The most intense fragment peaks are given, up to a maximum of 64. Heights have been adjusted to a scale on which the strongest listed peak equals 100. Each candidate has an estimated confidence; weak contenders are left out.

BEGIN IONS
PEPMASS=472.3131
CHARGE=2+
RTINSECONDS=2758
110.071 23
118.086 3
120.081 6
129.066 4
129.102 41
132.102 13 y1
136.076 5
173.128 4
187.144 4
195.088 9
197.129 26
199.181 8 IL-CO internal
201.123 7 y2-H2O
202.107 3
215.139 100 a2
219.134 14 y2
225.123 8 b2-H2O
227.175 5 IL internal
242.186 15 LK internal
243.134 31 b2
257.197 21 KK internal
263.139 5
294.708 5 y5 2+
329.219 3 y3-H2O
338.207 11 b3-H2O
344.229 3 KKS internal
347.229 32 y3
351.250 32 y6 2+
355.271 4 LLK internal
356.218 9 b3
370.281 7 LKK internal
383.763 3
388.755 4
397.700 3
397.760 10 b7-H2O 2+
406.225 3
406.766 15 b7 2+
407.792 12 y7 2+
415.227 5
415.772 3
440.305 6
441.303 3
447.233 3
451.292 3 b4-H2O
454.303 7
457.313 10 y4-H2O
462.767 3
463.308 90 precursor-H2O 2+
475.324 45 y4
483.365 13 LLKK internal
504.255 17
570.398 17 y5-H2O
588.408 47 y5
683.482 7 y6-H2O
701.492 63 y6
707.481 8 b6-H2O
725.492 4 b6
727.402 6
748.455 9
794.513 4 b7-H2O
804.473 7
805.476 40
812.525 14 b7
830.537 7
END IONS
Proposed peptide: EILLKKSL
Confidence: very strong, 99%
Formula: C44H82N10O12; Calculated monoisotopic mass: 942.6114 Da; Mass error: +0.3 ppm; Intensity explained: 72%; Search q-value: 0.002; Source protein: Importin-8 (IPO8, O15397); Position in protein: 442-449; Protein's organism: Homo sapiens; Measured neutral mass: 942.612 Da

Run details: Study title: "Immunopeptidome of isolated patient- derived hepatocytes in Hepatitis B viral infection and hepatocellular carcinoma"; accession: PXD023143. Origin (species): Homo sapiens. The sample: extract: HLA-I bound peptides (immunoprecipitation). The spectra come from peptides that were not subjected to protease digestion. Mass spectrometer: Orbitrap Fusion Lumos. Fragmentation method: HCD.